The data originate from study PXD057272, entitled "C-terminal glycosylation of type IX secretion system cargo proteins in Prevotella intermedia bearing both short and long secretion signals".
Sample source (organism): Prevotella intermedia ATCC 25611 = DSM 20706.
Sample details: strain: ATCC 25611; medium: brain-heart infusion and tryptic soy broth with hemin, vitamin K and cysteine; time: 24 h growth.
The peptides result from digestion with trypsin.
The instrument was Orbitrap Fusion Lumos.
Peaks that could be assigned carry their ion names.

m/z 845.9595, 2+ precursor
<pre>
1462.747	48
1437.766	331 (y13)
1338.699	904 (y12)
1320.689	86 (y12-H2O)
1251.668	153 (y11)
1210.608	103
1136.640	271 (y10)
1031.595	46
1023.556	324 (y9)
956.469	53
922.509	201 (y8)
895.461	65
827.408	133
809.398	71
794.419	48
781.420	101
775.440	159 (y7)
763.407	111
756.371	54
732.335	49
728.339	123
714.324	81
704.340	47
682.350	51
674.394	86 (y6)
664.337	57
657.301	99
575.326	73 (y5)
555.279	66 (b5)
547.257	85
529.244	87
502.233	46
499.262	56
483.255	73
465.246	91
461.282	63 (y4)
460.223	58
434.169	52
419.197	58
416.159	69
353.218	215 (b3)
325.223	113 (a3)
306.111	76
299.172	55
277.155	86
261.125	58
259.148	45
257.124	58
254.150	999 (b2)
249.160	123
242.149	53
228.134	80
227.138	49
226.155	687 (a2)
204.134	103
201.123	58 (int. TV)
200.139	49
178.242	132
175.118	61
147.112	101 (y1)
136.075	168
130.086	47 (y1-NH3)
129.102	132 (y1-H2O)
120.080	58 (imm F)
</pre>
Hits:
1. (+26.02)-NLVSDLTFTVNTGRK: low
2. (+26.02)-NIVSDLTFTVNTGRK: low
Leucine and isoleucine cannot be told apart here.